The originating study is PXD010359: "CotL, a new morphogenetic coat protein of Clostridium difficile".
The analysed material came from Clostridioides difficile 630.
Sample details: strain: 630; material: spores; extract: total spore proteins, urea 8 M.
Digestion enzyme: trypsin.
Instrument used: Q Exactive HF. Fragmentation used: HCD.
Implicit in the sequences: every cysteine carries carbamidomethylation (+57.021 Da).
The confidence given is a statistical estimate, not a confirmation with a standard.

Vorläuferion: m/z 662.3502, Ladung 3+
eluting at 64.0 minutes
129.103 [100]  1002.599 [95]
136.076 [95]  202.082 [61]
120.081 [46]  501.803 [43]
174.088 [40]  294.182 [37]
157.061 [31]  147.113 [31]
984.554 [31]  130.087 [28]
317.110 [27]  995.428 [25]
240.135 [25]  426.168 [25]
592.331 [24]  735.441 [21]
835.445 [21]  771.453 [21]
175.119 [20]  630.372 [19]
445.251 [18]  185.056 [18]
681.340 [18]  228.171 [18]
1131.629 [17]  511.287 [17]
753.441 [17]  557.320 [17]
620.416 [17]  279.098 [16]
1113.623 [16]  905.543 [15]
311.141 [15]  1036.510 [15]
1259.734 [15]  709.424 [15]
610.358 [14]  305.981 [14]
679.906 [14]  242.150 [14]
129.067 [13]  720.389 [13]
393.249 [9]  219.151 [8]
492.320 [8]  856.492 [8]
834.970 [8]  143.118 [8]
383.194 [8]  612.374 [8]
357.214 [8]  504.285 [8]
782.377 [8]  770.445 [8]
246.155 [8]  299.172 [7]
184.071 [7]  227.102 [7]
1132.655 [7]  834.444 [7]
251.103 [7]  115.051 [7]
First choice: NSDYFVKEPGLDKVVFK (secure, 99%)
Elemental formula: C93H141N21O27
Precursor error: -0.9 ppm
Cleavages seen: 14 of 16
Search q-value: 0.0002
Protein match: ABC-type transport system, oligopeptide-family extracellular solute-binding protein (oppA, Q18A51)
Location: 210-226
Measured neutral mass: 1984.029 Da
Order not fixed by the main ion series: N1-S2, G10-L11
Interpreted peaks: 120.081 = immonium F | 129.103 = y1-18 | 130.087 = y1-17 | 136.076 = immonium Y | 147.113 = y1 | 174.088 = a2 | 184.071 = b2-18 | 185.056 = b2-17 | 202.082 = b2 | 227.102 = internal-EP | 228.171 = internal-VK | 251.103 = internal-DY-28 | 279.098 = internal-DY | 294.182 = y2 | 311.141 = internal-YF | 317.110 = b3 | 357.214 = internal-VKE | 383.194 = internal-PGLD | 393.249 = y3 | 426.168 = internal-DYF | 492.320 = y4 | 501.803 = y9^2+ | 504.285 = internal-FVKE | 511.287 = internal-PGLDK | 557.320 = y10-18^2+ | 610.358 = internal-PGLDKV | 620.416 = y5 | 630.372 = y11^2+ | 679.906 = y12^2+ | 735.441 = y6 | 753.441 = y13^2+ | 834.970 = y14^2+ | 905.543 = y8 | 1002.599 = y9 | 1113.623 = y10-18 | 1131.629 = y10 | 1259.734 = y11